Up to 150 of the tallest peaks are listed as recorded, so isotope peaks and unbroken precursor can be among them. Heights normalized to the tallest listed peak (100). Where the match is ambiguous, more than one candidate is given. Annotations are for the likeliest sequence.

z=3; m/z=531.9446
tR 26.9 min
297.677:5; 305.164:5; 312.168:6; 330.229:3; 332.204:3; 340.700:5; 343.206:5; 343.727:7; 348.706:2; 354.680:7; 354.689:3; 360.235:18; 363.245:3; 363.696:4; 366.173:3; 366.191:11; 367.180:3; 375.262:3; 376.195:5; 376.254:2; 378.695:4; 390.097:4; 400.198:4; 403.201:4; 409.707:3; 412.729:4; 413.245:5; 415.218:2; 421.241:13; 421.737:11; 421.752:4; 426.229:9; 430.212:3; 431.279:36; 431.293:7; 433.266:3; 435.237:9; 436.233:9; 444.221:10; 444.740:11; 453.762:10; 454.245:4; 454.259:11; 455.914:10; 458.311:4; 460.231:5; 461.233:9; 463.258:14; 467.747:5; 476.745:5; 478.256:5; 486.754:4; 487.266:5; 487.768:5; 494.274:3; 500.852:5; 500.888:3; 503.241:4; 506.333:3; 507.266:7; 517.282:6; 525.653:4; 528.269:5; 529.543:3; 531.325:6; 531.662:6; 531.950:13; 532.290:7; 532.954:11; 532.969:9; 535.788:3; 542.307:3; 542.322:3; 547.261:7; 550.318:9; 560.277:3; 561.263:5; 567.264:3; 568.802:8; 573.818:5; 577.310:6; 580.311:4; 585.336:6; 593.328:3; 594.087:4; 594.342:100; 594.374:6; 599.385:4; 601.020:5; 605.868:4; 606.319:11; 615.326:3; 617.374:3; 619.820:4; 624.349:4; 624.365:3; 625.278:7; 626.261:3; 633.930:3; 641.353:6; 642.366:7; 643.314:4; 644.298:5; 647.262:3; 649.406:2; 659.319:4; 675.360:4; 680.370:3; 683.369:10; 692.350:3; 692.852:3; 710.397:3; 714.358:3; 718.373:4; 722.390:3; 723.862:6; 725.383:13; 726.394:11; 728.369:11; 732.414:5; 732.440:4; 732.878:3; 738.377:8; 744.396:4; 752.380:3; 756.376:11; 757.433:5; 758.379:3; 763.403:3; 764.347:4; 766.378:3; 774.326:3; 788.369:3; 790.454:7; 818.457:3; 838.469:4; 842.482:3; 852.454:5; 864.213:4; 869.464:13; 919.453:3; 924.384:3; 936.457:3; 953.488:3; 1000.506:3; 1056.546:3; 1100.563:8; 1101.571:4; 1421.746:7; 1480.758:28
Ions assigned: y2 at 360.235; y3 at 431.279; y4 at 594.342; y4²⁺ at 297.677; y5 at 725.383; y6 at 838.469; y7 at 953.488; y8 at 1100.563; y10²⁺ at 683.369; y10³⁺ at 455.914; y11 at 1480.758; b3 at 366.173; b4 at 494.274; b5 at 641.353; b6 at 756.376; b6²⁺ at 378.695; b7 at 869.464; b7²⁺ at 435.237; b8 at 1000.506; y2-NH3 at 343.206; y4-NH3 at 577.310; y5-NH3²⁺ at 354.680; y7-NH3 at 936.457; y9-NH3²⁺ at 606.319; b5-H2O²⁺ at 312.168; b6-H2O at 738.377; b7-H2O²⁺ at 426.229; precursor³⁺ at 531.950; y8+i at 1101.571
Proposed peptide: IDHKFDLMYAK(cam)R - favoured, 75%; other - outside chance, 25%

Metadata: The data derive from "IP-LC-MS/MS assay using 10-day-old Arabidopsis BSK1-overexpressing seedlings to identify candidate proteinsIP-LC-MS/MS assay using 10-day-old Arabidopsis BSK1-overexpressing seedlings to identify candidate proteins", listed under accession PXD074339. Biological source: Arabidopsis thaliana. Conditions of this sample: material: seedlings; time: 10 days; extract: anti-GFP immunoprecipitation. Protease used: trypsin. Mass spectrometer: timsTOF Pro. Fragmentation method: CID.